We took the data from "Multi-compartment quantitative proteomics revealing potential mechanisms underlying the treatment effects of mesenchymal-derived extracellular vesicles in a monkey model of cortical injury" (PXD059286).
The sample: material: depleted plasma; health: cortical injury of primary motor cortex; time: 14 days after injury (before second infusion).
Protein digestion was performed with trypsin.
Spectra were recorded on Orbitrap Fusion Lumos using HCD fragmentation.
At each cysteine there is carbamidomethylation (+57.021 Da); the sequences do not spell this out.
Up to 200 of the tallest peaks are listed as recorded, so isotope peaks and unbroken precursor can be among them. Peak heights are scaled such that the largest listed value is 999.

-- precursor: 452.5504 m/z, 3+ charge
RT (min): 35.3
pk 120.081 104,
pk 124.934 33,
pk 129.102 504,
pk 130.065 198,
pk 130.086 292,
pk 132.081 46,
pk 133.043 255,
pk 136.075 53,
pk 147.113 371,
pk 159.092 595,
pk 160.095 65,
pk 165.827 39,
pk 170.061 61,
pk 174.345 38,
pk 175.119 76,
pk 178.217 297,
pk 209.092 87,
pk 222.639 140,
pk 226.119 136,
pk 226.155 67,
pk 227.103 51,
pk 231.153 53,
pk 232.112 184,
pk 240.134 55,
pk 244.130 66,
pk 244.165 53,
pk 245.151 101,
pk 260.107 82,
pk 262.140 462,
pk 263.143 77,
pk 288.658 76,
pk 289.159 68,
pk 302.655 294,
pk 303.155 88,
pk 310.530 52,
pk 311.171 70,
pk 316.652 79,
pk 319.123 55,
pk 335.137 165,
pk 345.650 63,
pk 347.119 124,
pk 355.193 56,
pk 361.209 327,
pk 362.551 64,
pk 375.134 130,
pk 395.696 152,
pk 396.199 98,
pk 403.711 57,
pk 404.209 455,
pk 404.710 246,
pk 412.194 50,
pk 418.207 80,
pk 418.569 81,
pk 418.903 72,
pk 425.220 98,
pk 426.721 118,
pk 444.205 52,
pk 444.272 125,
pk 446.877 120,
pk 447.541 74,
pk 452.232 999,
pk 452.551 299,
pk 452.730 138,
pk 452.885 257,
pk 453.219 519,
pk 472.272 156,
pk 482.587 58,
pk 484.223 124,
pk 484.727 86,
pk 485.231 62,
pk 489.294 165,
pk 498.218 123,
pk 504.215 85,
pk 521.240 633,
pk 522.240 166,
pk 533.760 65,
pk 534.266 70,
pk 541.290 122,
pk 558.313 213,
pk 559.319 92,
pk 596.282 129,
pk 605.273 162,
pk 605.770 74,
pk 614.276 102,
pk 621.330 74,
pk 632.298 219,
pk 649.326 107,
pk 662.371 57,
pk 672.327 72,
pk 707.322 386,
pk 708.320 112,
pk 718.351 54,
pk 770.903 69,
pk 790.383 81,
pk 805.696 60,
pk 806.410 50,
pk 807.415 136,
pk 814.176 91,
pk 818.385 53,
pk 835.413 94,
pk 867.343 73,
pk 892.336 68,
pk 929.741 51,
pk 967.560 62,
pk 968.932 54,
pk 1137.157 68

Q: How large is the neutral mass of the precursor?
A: 1354.629 Da, where the mass equals 3 times (m/z − 1.00728).

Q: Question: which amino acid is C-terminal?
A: Lysine, i.e. K.

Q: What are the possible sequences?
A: KRGFCWCVDK
Est. probability: 99%

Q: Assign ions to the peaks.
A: 147.113 = y1 +K, 262.140 = y2 +D, 361.209 = y3 +V, 521.240 = y4 +C, 707.322 = y5 +W, 867.343 = y6 +C, 614.276 = y9 2+ +RGF, 489.294 = b4, 245.151 = b4 2+, 649.326 = b5 +C, 835.413 = b6 +W, 418.207 = b6 2+, 498.218 = b7 2+ +C, 605.273 = b9 2+ +VD, 129.102 = y1-H2O, 130.086 = y1-NH3, 244.130 = y2-H2O, 504.215 = y4-NH3, 345.650 = y5-NH3 2+, 472.272 = b4-NH3, 632.298 = b5-NH3, 316.652 = b5-NH3 2+, 818.385 = b6-NH3, 621.330 = a5, 807.415 = a6, 446.877 = precursor-NH3 3+, 452.551 = precursor 3+, 232.112 = int. CV-CO, 260.107 = int. CV, 319.123 = int. CW-CO, 347.119 = int. CW, 375.134 = int. CVD, 120.081 = immonium F, 133.043 = immonium C(cam), 159.092 = immonium W, 160.095 = immonium W M+1, 263.143 = y2 M+1, 452.885 = precursor 3+ M+1, 522.240 = y4 M+1, 605.770 = b9 2+ M+1, 708.320 = y5 M+1

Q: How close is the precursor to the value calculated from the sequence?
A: With a calculated m/z of 452.5498, the error comes to +1.4 ppm.

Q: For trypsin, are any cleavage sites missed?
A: 2, located after K1 and R2.

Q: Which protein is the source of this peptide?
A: Insulin-like growth factor-binding protein 3 (IGFBP3, I0FH47), residues 258 to 267; it is shared, with other genes numbering 1.